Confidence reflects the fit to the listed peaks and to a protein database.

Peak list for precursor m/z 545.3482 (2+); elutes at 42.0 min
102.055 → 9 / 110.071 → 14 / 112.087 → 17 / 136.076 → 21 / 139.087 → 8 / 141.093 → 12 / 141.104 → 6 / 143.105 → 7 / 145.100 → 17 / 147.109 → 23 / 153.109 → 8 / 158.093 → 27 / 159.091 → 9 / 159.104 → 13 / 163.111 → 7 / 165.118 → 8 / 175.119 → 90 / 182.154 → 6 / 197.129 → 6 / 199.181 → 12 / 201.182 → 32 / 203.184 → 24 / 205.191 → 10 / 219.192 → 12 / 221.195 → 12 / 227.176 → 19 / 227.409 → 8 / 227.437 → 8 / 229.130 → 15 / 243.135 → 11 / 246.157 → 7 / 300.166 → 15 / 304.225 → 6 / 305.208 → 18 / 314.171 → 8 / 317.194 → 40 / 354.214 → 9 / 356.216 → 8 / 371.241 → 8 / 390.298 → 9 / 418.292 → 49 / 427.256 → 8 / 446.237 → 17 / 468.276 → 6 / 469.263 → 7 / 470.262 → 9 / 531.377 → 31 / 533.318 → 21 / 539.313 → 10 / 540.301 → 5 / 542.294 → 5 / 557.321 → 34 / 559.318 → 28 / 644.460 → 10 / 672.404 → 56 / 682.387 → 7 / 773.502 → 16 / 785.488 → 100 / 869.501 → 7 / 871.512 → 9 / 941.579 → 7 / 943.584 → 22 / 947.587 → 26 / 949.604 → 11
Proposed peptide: (+304.21)-ILLEAAR
How sure: confident, 99%
Lower-ranked matches: none found
PTMs: an iTRAQ 8-plex tag on the N-terminus | Formula: C42[13C]7H88N13[15N]O13 | Theoretical neutral mass: 1088.6860 Da | Error: -3.9 ppm | Backbone bonds with an ion: 6 of 6 | Precursor neutral mass: 1088.682 Da | Stretches of unproven order: none
Fragment ions: immonium E at 102.055 | immonium R-17 at 112.087 | y1-17 at 158.093 | y1 at 175.119 | y2-17 at 229.130 | y2 at 246.157 | y3-17 at 300.166 | internal LEA at 314.171 | y3 at 317.194 | internal LLE at 356.216 | a1 at 390.298 | b1 at 418.292 | internal LLEA at 427.256 | y4 at 446.237 | b2 at 531.377 | y5-17 at 542.294 | y5 at 559.318 | b3 at 644.460 | y6 at 672.404 | b4 at 773.502

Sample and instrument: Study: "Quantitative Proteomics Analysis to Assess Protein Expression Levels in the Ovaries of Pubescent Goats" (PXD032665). Sample organism: Capra hircus. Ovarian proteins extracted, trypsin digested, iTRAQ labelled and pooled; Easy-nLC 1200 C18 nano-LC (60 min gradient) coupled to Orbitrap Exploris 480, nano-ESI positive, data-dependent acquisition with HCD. The sample: strain: Anhui white goat; material: ovary; itraq mix: prepubertal and pubertal ovaries. The proteins had been digested by trypsin.